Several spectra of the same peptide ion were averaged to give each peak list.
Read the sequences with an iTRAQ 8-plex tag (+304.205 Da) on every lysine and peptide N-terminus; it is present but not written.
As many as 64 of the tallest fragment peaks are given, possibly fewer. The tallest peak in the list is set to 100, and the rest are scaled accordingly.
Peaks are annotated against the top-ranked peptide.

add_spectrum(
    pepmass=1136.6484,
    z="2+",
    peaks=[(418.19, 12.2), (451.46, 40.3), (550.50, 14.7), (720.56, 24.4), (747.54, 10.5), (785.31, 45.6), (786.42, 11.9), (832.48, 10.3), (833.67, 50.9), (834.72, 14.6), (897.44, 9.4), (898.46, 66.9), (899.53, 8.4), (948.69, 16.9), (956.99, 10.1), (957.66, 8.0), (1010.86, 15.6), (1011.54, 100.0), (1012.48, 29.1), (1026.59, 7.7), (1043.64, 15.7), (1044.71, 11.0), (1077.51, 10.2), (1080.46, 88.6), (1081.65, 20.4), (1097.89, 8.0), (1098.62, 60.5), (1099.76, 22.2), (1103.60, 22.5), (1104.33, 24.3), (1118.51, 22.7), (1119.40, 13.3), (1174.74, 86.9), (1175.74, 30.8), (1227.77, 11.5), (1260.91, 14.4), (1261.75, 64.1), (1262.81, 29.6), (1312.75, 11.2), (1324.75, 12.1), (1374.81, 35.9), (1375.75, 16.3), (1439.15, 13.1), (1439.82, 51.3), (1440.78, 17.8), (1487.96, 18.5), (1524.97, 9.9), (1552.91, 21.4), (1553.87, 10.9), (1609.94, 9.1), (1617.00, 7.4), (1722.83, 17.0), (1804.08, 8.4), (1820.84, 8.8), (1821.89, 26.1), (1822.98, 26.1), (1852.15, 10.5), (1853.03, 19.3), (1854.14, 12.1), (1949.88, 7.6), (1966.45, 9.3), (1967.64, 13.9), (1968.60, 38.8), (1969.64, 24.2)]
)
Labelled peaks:
451.46 y1 +K
550.50 y2 +V
720.56 y4 +GI
833.67 y5 +I
948.69 y6 +D
1174.74 y8 +PE
1261.75 y9 +S
1374.81 y10 +L
1487.96 y11 +I
1617.00 y12 +E
785.31 b4
898.46 b5 +I
1011.54 b6 +L
1098.62 b7 +S
1324.75 b9 +PE
1439.82 b10 +D
1552.91 b11 +I
1609.94 b12 +G
1722.83 b13 +I
1821.89 b14 +V
1804.08 b14-H2O
786.42 b4 13C
834.72 y5 13C
899.53 b5 13C
1012.48 b6 13C
1099.76 b7 13C
1175.74 y8 13C
1262.81 y9 13C
1375.75 y10 13C
1440.78 b10 13C
1553.87 b11 13C
1822.98 b14 13C
Sequence: STYEILSPEDIGIVK, secure
Elemental formula: C89[13C]14H170N22[15N]2O32 | Calculated mass: 2271.2823 Da | Order not fixed by the main ion series: S1-Y3, P8-E9

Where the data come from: The biological source of the sample is Arabidopsis thaliana. Frag. method: CID. The fragment scans are low resolution (about ±0.5 m/z).